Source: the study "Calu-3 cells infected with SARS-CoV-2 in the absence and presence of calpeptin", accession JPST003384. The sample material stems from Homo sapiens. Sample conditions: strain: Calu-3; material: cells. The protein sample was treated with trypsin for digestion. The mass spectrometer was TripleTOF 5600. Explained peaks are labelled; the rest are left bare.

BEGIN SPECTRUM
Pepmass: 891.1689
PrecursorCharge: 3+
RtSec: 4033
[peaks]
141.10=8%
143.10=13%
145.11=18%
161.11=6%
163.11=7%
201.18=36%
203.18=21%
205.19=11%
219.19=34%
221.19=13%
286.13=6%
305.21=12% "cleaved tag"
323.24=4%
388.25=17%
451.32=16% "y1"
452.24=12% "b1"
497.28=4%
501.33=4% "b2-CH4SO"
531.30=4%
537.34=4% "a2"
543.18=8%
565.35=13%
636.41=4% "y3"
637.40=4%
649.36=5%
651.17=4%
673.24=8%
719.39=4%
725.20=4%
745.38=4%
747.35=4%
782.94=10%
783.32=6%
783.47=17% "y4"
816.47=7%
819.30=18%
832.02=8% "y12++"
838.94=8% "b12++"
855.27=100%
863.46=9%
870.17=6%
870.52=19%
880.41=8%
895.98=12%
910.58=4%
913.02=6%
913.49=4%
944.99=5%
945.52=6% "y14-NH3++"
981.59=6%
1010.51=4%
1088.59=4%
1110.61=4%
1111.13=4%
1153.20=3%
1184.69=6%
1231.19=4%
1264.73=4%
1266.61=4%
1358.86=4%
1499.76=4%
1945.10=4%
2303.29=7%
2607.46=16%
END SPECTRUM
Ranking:
* (itraq8)-M(ox)LAEDELRDAVLLVFANK(itraq8), 90%
Calculated monoisotopic mass: 2670.4876 Da; Precursor mass error: -1.0 ppm; Backbone bonds with an ion: 6 of 17